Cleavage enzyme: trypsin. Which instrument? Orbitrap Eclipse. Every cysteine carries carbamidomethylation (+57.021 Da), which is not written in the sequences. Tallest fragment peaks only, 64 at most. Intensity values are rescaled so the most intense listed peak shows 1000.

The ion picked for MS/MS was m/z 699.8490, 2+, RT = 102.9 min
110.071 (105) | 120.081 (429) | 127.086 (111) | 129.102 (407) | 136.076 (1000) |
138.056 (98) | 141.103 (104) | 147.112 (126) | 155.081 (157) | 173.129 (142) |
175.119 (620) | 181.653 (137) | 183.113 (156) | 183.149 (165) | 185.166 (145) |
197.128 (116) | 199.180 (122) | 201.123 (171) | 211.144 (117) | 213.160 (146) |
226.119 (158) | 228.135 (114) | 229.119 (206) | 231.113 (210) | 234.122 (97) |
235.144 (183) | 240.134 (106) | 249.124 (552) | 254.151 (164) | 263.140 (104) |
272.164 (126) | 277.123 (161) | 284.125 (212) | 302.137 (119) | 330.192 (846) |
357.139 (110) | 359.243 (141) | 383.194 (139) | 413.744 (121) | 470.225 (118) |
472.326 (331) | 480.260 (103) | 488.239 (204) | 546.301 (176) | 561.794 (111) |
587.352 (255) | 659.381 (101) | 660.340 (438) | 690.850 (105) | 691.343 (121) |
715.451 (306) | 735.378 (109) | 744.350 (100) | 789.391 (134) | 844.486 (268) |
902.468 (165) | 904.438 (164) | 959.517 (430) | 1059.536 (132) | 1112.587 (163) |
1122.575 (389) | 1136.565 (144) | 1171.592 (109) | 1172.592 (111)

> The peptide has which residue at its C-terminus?
Residue: arginine (R).

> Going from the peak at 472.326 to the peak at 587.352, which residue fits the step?
The spacing of 115.026 matches aspartate (D), whose residue mass is 115.027.

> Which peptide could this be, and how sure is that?
EFYDEKDIALR
Estimated confidence: 99%

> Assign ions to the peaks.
{"y1 +R": 175.119, "y3 +AL": 359.243, "y4 +I": 472.326, "y5 +D": 587.352, "y6 +K": 715.451, "y7 +E": 844.486, "y8 +D": 959.517, "y8++": 480.260, "y9 +Y": 1122.575, "y9++": 561.794, "b2 +EF": 277.123, "y7-H2O++": 413.744, "a2": 249.124, "prec-H2O++": 690.850, "prec-NH3++": 691.343, "internal DI-CO": 201.123, "internal DI": 229.119, "immonium F": 120.081, "immonium Y": 136.076}

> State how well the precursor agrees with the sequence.
The m/z should be 699.8486 in theory, so the error is +0.5 ppm.